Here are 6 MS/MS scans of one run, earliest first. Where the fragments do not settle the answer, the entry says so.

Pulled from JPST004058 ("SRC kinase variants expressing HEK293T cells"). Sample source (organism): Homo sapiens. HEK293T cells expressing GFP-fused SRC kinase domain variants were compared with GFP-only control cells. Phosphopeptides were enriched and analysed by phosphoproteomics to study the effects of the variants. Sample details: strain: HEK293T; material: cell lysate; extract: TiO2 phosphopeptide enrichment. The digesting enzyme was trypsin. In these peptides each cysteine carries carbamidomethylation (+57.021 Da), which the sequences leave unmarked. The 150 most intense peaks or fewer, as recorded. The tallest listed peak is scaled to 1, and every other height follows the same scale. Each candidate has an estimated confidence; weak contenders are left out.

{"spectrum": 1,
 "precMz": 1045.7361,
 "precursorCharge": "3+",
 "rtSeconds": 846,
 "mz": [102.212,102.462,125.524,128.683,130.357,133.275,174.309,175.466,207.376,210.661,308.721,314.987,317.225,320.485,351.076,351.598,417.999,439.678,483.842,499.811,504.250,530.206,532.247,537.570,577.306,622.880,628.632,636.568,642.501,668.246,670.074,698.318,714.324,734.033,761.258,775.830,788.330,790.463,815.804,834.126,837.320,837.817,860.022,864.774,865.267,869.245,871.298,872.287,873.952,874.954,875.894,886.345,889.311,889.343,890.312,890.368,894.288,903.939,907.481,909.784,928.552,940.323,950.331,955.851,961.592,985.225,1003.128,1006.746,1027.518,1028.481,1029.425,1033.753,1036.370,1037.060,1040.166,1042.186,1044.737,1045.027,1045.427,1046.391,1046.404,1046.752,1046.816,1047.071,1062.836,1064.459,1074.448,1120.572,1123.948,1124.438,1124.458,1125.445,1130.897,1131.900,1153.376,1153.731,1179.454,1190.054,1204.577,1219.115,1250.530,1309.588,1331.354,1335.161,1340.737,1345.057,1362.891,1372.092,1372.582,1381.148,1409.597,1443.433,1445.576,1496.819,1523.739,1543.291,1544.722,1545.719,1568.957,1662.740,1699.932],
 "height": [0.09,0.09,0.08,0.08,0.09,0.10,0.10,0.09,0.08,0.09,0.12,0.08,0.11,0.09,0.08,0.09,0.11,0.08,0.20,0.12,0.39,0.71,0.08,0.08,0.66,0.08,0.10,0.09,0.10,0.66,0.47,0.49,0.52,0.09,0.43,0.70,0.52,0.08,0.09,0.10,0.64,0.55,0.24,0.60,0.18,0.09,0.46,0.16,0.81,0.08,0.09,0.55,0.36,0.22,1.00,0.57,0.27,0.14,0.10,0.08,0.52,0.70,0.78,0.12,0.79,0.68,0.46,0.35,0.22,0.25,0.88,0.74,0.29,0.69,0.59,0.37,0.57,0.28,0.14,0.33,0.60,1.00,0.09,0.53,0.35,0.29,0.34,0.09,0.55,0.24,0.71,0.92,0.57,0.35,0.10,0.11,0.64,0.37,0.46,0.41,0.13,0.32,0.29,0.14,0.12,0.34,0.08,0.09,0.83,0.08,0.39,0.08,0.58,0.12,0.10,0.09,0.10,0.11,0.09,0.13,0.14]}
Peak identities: y5 (504.250); b6 (761.258); y15++ (775.830); b7-H2O (871.298); b7-NH3 (872.287); b7 (889.311); y20++ (1123.948); y20++ iso1 (1124.458); y21-NH3++ (1179.454)
Possible sequences:
* QSSY[+79.9663]SQQPY[+79.9663]NNQGQQQNMESSGSQGGR, tentative
* QSSY[+79.9663]SQQPYNNQGQQQNMES[+79.9663]SGSQGGR, doubtful
* QSSY[+79.9663]SQQPYNNQGQQQNMESS[+79.9663]GSQGGR, doubtful
The peaks do not settle the modification site.

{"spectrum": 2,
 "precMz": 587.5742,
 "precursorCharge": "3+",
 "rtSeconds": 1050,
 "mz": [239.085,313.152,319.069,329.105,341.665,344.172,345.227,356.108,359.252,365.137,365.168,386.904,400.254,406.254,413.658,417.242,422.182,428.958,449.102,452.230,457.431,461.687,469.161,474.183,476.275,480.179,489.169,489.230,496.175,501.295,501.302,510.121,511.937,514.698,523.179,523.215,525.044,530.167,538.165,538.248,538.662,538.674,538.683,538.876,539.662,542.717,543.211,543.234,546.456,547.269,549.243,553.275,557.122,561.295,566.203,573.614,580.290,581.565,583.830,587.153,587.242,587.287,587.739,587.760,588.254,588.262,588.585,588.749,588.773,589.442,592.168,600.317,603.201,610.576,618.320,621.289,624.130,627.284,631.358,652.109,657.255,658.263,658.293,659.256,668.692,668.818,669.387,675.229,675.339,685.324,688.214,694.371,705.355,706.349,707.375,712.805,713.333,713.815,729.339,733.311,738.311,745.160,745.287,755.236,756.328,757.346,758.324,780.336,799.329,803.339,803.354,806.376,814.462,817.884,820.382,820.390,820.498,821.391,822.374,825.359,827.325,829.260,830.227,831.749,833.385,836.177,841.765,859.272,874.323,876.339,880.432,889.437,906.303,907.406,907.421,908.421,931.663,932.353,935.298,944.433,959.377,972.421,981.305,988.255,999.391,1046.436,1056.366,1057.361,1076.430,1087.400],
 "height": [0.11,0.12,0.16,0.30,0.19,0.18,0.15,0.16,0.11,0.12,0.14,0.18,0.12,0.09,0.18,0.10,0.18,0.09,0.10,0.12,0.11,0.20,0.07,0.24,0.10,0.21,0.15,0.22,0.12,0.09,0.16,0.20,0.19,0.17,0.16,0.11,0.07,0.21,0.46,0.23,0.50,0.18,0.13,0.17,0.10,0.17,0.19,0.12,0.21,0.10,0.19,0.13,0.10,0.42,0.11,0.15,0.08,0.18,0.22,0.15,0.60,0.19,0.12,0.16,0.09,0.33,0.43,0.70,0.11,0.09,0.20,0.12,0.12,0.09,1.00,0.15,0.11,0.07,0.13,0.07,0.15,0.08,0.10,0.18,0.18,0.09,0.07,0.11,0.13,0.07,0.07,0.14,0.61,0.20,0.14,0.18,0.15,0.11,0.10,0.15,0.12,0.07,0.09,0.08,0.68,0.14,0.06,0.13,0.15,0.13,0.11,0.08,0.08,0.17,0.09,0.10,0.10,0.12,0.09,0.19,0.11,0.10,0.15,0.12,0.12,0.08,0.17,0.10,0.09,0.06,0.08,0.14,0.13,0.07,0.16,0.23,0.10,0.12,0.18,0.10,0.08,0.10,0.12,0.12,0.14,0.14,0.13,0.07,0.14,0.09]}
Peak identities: y7-H2O++ (344.172); b9-H3PO4++ (422.182); b11-H3PO4++ (523.215); y11-H3PO4++ (538.248); y5 (561.295); prec-H2O+++ (581.565); y6-H2O (600.317); y6 (618.320); b7-H3PO4 (657.255); b7-H3PO4 iso1 (658.263); y7 (705.355); b7 (755.236); b8-H3PO4 (756.328); y8-NH3 (803.354); y8 (820.390); y9 (907.421); b10 (1056.366); b10 iso1 (1057.361)
Possible sequences:
* DSGRGDS[+79.9663]VSDSGSDALR, leaning
* DS[+79.9663]GRGDSVSDSGSDALR, doubtful
The peaks do not settle the modification site.
Protein: Programmed cell death protein 4 (PDCD4, Q53EL6); Organism: Homo sapiens

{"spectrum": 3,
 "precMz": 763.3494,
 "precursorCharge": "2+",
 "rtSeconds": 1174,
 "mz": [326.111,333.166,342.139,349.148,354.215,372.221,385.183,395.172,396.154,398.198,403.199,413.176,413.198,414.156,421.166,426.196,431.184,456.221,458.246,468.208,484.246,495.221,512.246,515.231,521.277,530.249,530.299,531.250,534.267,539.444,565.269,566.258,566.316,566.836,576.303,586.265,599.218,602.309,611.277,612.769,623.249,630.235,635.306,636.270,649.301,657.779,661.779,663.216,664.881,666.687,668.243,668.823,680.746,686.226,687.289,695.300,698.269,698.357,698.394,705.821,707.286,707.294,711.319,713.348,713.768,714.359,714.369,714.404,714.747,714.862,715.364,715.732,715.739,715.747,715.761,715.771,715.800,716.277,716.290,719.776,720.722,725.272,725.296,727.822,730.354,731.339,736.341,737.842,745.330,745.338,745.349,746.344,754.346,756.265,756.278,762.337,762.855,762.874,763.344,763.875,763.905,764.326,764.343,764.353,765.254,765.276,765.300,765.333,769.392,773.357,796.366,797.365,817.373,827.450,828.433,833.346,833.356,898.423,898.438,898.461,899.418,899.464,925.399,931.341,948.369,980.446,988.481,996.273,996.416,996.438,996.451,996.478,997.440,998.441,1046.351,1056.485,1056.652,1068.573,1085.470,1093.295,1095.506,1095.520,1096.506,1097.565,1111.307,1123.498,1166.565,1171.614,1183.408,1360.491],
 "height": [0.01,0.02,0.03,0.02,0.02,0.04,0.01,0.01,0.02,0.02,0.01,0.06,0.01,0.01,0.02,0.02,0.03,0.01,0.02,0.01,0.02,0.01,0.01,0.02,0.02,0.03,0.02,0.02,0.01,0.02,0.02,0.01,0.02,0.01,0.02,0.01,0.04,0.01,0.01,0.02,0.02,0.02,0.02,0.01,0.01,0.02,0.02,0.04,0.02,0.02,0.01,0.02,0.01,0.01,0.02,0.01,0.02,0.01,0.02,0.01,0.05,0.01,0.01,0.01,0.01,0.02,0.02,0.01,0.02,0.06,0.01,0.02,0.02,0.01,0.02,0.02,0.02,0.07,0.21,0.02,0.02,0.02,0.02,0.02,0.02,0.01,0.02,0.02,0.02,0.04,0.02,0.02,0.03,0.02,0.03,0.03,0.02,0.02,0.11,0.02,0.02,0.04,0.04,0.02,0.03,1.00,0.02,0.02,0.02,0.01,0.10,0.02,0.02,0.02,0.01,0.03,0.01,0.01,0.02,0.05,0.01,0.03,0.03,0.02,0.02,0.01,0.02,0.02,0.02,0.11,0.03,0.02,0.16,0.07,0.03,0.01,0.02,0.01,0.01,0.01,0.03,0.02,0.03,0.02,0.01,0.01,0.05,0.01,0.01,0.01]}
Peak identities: b4-H2O (342.139); y3-H2O (354.215); y3 (372.221); b5-H2O (413.176); b5-NH3 (414.156); b5 (431.184); b6-H2O (512.246); b6 (530.249); y13-H2O++ (668.823); y7-H3PO4 (698.394); prec-H3PO4++ (714.359); prec-H2O++ (754.346); prec++ (763.344); y7 (796.366); y7 iso1 (797.365); b9 (817.373); b10-H2O (898.423); y9-H3PO4 (898.461); y9-H3PO4 iso1 (899.464); y8 (925.399); y9 (996.438); b12-H3PO4 (1056.485); y11-H3PO4 (1068.573); y10 (1095.506); y10 iso1 (1096.506); y11 (1166.565)
Possible sequences:
* NGSTAVAESVAS[+79.9663]PQK, leaning
* NGSTAVAES[+79.9663]VASPQK, doubtful
The peaks do not settle the modification site.
Protein: TP53-binding protein 1 (TP53BP1, Q12888); Organism: Homo sapiens

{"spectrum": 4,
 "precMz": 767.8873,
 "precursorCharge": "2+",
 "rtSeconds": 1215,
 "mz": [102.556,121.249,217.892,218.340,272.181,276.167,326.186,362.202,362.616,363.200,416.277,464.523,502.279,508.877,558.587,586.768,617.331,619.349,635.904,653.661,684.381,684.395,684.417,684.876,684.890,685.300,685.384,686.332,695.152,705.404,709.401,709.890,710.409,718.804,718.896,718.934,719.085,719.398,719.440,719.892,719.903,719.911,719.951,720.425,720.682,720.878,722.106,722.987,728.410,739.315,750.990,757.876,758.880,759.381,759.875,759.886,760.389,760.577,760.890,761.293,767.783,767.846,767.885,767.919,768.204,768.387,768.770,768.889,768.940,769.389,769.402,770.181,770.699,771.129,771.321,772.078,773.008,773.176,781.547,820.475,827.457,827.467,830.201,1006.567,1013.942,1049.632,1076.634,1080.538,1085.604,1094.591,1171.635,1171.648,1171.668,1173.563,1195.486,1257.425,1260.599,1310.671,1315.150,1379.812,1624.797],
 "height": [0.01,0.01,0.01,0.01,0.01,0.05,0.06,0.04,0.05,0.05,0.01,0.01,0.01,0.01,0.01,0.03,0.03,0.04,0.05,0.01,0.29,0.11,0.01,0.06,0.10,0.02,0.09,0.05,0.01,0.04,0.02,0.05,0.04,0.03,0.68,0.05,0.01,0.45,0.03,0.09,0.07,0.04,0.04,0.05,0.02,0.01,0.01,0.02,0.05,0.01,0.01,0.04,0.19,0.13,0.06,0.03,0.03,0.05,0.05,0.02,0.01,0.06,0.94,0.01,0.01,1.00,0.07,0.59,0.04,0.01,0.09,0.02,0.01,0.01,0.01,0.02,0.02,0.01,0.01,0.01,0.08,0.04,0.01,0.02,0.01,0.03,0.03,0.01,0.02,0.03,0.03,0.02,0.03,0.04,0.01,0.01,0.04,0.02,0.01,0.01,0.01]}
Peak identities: y3 (362.202); y6 (617.331); y13++ (684.381); b13-NH3++ (686.332); prec-H3PO4++ (718.896); prec-H3PO4++ iso1 (719.398); prec-H3PO4++ iso2 (719.903); prec-H2O++ (758.880); prec-H2O++ iso1 (759.381); prec-H2O++ iso2 (759.886); prec-H2O++ iso3 (760.389); prec++ (767.885); prec++ iso1 (768.387); prec++ iso2 (768.889); prec++ iso3 (769.389); b8-H3PO4 (820.475); y8 (827.467); y11 (1171.648); b11 (1173.563); b12 (1260.599)
Possible sequences:
* S[+79.9663]PVSTRPLPSASQK, fairly confident
Calculated monoisotopic mass: 1533.7552 Da; Intensity explained: 66%; Protein: Protein LSM14 homolog A (LSM14A, Q8ND56); Organism: Homo sapiens; Order not shown by the fragments: P2-V3, S4-R6, P7-L8, P9-A11, Q13-K14

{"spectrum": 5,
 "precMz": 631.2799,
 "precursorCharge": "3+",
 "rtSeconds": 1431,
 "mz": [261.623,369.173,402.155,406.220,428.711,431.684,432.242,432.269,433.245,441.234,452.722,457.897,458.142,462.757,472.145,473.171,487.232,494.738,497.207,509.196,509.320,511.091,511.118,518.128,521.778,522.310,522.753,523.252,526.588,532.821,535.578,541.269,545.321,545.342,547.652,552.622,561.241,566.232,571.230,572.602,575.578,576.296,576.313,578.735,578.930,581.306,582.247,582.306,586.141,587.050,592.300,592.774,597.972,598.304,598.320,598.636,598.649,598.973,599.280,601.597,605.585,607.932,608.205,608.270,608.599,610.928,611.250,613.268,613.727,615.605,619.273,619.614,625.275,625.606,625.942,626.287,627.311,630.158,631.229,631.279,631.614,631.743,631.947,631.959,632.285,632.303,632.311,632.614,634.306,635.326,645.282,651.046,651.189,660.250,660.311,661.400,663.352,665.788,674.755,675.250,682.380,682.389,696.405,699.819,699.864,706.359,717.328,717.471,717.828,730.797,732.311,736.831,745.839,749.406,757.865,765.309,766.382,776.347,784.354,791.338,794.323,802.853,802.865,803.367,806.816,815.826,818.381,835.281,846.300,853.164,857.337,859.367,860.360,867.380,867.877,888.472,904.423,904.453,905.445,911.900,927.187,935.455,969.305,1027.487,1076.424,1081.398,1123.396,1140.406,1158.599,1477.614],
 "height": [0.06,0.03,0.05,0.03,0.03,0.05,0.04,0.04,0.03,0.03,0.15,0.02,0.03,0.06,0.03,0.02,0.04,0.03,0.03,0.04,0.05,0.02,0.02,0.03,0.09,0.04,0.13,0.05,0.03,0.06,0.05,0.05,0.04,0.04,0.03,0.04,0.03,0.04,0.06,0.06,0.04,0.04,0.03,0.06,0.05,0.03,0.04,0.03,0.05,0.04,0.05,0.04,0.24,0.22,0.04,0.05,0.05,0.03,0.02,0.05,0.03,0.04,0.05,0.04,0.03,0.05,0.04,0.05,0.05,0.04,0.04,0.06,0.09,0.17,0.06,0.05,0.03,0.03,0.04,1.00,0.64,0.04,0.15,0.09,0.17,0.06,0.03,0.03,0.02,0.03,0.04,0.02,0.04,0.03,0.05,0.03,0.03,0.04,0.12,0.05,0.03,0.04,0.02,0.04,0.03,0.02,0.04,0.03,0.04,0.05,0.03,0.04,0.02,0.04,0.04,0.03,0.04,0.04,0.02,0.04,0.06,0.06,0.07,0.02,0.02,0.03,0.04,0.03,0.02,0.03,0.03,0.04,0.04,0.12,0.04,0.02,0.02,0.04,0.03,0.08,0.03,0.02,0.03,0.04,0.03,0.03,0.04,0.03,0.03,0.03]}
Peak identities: b4 (402.155); y7++ (406.220); y4 (432.242); y8++ (462.757); y13+++ (535.578); y5 (545.321); prec-H2O+++ (625.275); prec-NH3+++ (625.606); prec-NH3+++ iso1 (625.942); prec+++ (631.279); prec+++ iso1 (631.614); prec+++ iso2 (631.947); prec+++ iso3 (632.285); y6 (682.389); y11++ (717.328); y11++ iso1 (717.828); b12++ (730.797); y12-H2O++ (736.831); y12++ (745.839); b13-H2O++ (765.309); y13++ (802.853); b14-H2O++ (815.826); y14++ (867.380); y14++ iso1 (867.877); b9 (1081.398)
Possible sequences:
* ASENGHY[+79.9663]ELEHLSTPK, confident
Calculated monoisotopic mass: 1890.8149 Da; Intensity explained: 36%; Protein: Snurportin-1 (SNUPN, O95149); Organism: Homo sapiens; Order not shown by the fragments: A1-S2, H6-E8, S13-K16

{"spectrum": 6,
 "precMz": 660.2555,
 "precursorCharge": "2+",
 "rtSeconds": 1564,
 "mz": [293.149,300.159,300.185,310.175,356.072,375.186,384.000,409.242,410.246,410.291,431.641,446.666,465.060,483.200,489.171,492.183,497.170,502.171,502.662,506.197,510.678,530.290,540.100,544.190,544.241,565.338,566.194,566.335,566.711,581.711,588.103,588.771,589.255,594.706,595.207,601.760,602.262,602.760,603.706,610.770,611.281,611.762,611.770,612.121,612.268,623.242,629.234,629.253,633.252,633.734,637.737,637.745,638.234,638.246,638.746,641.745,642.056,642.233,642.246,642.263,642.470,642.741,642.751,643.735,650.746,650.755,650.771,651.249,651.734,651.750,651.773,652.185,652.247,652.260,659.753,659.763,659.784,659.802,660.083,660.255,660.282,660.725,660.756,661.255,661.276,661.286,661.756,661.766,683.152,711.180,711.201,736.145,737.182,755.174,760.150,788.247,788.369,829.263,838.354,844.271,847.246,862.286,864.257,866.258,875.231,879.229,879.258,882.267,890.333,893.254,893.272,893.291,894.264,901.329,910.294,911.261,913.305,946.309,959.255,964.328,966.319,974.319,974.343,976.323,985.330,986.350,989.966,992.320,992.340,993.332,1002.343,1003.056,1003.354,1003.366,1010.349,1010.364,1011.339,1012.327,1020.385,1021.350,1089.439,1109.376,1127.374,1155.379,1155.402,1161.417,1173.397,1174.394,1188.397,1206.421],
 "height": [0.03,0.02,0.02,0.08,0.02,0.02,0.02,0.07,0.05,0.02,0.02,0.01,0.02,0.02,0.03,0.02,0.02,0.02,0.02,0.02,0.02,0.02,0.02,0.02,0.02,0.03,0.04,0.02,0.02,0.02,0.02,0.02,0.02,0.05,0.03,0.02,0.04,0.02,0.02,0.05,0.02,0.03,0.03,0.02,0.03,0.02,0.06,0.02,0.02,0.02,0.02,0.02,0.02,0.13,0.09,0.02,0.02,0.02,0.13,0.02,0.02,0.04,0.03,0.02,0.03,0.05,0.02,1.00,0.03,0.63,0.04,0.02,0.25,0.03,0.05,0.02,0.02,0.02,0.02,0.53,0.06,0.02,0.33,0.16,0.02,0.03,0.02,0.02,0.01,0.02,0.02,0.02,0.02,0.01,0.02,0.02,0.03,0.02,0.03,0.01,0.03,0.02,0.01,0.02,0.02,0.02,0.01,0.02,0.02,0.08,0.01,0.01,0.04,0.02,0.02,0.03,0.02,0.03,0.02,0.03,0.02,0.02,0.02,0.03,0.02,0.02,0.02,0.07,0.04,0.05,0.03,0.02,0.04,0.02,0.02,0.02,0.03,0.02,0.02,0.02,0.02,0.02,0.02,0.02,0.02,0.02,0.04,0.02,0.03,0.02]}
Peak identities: y2-NH3 (293.149); b3 (300.159); y2 (310.175); y3 (409.242); y8-NH3++ (502.171); y8++ (510.678); y9-H2O++ (566.194); y10-H2O++ (594.706); y10-H2O++ iso1 (595.207); y10++ (603.706); prec-H2O++ (651.249); prec-NH3++ (651.734); prec-H2O++ iso1 (651.750); prec-H2O++ iso2 (652.247); prec++ (660.255); prec++ iso1 (660.756); prec++ iso2 (661.255); prec++ iso3 (661.756); b8-H2O (893.254); b8-H2O iso1 (894.264); b8 (911.261); y7-NH3 (946.309); b9-H2O (992.320); b9-H2O iso1 (993.332); y8-H2O (1002.343); b9 (1010.349); b10-H2O (1155.379); b10 (1173.397); b10 iso1 (1174.394); y10-H2O (1188.397); y10 (1206.421)
Possible sequences:
* LGEGS[+79.9663]Y[+79.9663]GSVYK, leaning
* LGEGS[+79.9663]YGS[+79.9663]VYK, doubtful
* LGEGSY[+79.9663]GS[+79.9663]VYK, doubtful
The peaks do not settle the modification site.
Protein: Serine/threonine-protein kinase 4 (STK4, Q13043); Organism: Homo sapiens